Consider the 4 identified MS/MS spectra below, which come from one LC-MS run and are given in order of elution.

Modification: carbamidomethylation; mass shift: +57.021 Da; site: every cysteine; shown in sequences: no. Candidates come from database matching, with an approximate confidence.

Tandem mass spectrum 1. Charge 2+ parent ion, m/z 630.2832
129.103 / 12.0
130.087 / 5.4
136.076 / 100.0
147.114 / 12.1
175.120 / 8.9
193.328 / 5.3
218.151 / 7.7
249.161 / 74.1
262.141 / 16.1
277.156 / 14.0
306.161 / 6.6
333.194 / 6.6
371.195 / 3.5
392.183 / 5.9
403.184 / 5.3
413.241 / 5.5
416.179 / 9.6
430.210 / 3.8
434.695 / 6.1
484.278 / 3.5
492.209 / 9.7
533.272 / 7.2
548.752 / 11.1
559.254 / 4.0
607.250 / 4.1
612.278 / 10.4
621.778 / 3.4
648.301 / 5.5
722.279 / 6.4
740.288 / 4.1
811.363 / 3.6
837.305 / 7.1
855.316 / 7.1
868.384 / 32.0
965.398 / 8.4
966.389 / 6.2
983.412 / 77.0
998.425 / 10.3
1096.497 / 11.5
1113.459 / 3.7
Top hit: YLDGYDRDDK [confident, 99%]
PTMs: none | Calculated mass: 1258.5466 Da | Mass error: +4.2 ppm | Explained intensity: 79% | Backbone bonds with an ion: 8 of 9 | From protein: Acidic leucine-rich nuclear phosphoprotein 32 family member A (ANP32A, P39687) | Residues: 144-153 | Residues whose order the peaks leave open: R7-D8
Interpreted peaks: 129.10 [y(1)-H2O+]; 130.09 [y(1)-NH3+]; 136.08 [imm(Y)]; 147.11 [y(1)+]; 249.16 [a(2)+]; 262.14 [y(2)+]; 277.16 [b(2)+]; 392.18 [b(3)+]; 434.70 [y(7)++]; 492.21 [y(8)++]; 533.27 [y(4)+]; 548.75 [y(9)++]; 648.30 [y(5)+]; 811.36 [y(6)+]; 868.38 [y(7)+]; 965.40 [y(8)-H2O+]; 966.39 [y(8)-NH3+]; 983.41 [y(8)+]; 998.43 [b(8)+]; 1096.50 [y(9)+]; 1113.46 [b(9)+]

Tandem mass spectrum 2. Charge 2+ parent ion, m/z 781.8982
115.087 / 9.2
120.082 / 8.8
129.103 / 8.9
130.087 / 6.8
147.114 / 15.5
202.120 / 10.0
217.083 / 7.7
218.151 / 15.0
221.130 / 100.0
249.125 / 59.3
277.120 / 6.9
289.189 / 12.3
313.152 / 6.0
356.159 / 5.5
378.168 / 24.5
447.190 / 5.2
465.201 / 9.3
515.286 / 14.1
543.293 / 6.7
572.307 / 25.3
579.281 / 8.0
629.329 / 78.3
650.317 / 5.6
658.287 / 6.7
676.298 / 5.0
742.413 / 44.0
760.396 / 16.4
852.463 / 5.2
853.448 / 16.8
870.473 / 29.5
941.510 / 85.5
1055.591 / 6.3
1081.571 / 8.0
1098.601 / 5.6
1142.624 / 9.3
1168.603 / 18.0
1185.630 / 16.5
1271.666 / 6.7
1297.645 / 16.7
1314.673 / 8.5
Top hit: TFESR(+0.98)AQLGGPEAAK [confident, 99%]
PTMs: citrullination on R5 | Calculated mass: 1561.7736 Da | Mass error: +5.3 ppm | Explained intensity: 87% | Backbone bonds with an ion: 12 of 14 | From protein: Heat shock protein beta-1 (HSPB1, P04792) | Residues: 184-198 | Residues whose order the peaks leave open: T1-F2, P11-E12
Interpreted peaks: 120.08 [imm(F)]; 129.10 [y(1)-H2O+]; 130.09 [y(1)-NH3+]; 147.11 [y(1)+]; 217.08 [int. ES]; 218.15 [y(2)+]; 221.13 [a(2)+]; 249.13 [b(2)+]; 277.12 [int. FE]; 289.19 [y(3)+]; 378.17 [b(3)+]; 447.19 [b(4)-H2O+]; 465.20 [b(4)+]; 515.29 [y(5)+]; 572.31 [y(6)+]; 629.33 [y(7)+]; 676.30 [b(6)-NH3+]; 742.41 [y(8)+]; 852.46 [y(9)-H2O+]; 853.45 [y(9)-NH3+]; 870.47 [y(9)+]; 941.51 [y(10)+]; 1081.57 [y(11)-NH3+]; 1098.60 [y(11)+]; 1168.60 [y(12)-NH3+]; 1185.63 [y(12)+]; 1297.65 [y(13)-NH3+]; 1314.67 [y(13)+]

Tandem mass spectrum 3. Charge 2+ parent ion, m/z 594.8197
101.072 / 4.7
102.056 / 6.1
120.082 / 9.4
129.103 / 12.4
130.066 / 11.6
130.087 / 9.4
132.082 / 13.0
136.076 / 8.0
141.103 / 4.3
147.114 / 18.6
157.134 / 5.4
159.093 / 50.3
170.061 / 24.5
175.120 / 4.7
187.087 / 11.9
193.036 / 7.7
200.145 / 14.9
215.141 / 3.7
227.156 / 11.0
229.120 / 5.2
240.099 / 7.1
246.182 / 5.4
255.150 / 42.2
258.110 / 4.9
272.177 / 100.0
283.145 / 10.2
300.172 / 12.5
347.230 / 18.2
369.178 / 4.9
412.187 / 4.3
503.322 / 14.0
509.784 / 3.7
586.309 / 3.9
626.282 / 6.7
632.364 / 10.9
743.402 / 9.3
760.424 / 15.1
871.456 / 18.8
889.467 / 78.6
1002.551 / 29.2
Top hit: WIEQEGVTVK [confident, 99%]
PTMs: none | Calculated mass: 1187.6186 Da | Mass error: +5.2 ppm | Explained intensity: 67% | Backbone bonds with an ion: 8 of 9 | Residues whose order the peaks leave open: G6-V7
Interpreted peaks: 101.07 [imm(Q)]; 102.06 [imm(E)]; 129.10 [y(1)-H2O+]; 130.09 [y(1)-NH3+]; 147.11 [y(1)+]; 159.09 [imm(W)]; 240.10 [int. EQ-H2O]; 246.18 [y(2)+]; 258.11 [int. EQ]; 272.18 [a(2)+]; 300.17 [b(2)+]; 347.23 [y(3)+]; 503.32 [y(5)+]; 586.31 [p-NH3++]; 632.36 [y(6)+]; 743.40 [y(7)-NH3+]; 760.42 [y(7)+]; 871.46 [y(8)-H2O+]; 889.47 [y(8)+]; 1002.55 [y(9)+]

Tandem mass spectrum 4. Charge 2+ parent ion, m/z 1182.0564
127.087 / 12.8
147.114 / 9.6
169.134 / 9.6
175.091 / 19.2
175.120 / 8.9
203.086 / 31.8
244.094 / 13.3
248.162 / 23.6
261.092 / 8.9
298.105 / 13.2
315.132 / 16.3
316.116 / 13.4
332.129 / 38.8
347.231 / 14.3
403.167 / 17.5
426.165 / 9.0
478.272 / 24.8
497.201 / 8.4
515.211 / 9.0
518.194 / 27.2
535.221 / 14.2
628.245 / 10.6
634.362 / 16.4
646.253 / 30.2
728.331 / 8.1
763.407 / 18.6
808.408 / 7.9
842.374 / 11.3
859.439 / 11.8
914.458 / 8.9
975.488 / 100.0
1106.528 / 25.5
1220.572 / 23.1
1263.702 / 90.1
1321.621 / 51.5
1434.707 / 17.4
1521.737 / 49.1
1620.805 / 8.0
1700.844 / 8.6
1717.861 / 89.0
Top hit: AMEADQPVSLTNMPDEGVMVTK [confident, 99%]
PTMs: none | Calculated mass: 2362.0855 Da | Mass error: +5.4 ppm | Explained intensity: 81% | Backbone bonds with an ion: 18 of 21 | From protein: Interleukin-1 receptor antagonist protein (IL1RN, P18510) | Residues: 149-170 | Residues whose order the peaks leave open: A1-M2, P14-D15, G17-V18
Interpreted peaks: 147.11 [y(1)+]; 175.09 [a(2)+]; 203.09 [b(2)+]; 244.09 [int. DQ]; 248.16 [y(2)+]; 261.09 [int. ME]; 298.11 [int. EAD-H2O]; 315.13 [int. ADQ]; 316.12 [int. EAD]; 332.13 [b(3)+]; 347.23 [y(3)+]; 403.17 [b(4)+]; 478.27 [y(4)+]; 518.19 [b(5)+]; 628.25 [b(6)-H2O+]; 634.36 [y(6)+]; 646.25 [b(6)+]; 763.41 [y(7)+]; 842.37 [b(8)+]; 859.44 [y(16)++]; 914.46 [y(17)-H2O++]; 975.49 [y(9)+]; 1106.53 [y(10)+]; 1220.57 [y(11)+]; 1321.62 [y(12)+]; 1434.71 [y(13)+]; 1521.74 [y(14)+]; 1620.81 [y(15)+]; 1700.84 [y(16)-NH3+]; 1717.86 [y(16)+]

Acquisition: The sample was prepared from Homo sapiens. Experimental condition: material: saliva; clinical group: healthy. For these spectra the fragmentation method was HCD.